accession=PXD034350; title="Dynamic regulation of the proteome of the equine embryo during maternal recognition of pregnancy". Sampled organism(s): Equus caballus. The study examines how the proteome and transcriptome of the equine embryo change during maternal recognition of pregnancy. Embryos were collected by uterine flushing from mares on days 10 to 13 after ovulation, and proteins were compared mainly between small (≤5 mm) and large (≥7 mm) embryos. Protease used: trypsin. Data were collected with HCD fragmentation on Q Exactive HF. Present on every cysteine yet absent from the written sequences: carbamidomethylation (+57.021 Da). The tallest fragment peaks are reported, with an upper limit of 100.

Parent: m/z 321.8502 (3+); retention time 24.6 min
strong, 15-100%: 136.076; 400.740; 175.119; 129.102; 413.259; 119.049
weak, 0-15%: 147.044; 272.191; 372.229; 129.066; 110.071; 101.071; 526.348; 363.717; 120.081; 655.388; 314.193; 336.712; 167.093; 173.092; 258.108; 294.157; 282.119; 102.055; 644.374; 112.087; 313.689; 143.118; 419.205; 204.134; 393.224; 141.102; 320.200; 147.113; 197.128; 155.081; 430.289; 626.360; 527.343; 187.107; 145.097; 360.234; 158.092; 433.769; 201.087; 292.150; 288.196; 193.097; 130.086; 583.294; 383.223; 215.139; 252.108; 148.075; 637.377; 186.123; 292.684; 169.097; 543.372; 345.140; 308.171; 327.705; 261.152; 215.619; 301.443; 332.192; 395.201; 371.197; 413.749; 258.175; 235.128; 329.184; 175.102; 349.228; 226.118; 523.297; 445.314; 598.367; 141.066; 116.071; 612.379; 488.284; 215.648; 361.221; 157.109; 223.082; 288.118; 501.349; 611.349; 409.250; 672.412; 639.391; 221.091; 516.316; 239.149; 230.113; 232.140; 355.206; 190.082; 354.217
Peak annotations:
175.12: y1+ +R
430.29: y3+ +VR
215.65: y3++
543.37: y4+ +I
272.19: y4++
672.41: y5+ +E
336.71: y5++
372.23: y6++ +A
400.74: y7++ +G
221.09: b2+ +YG
157.11: y1-H2O+
158.09: y1-NH3+
314.19: y2-NH3+
413.26: y3-NH3+
526.35: y4-NH3+
655.39: y5-NH3+
327.71: y5-H2O++
363.72: y6-NH3++
193.10: a2+
101.07: internal GA-CO
129.07: internal GA
173.09: internal AE-CO
201.09: internal AE
258.11: internal GAE
102.06: E immonium
112.09: R-NH3 immonium
136.08: Y immonium
Possible peptides:
1. YGAEIVRR	secure, 99%
Mods: none
Error: -1.0 ppm
Matched intensity: 58%
Protein: Carbohydrate sulfotransferase (CHST14, A0A9L0RP34)
Taxon: Equus caballus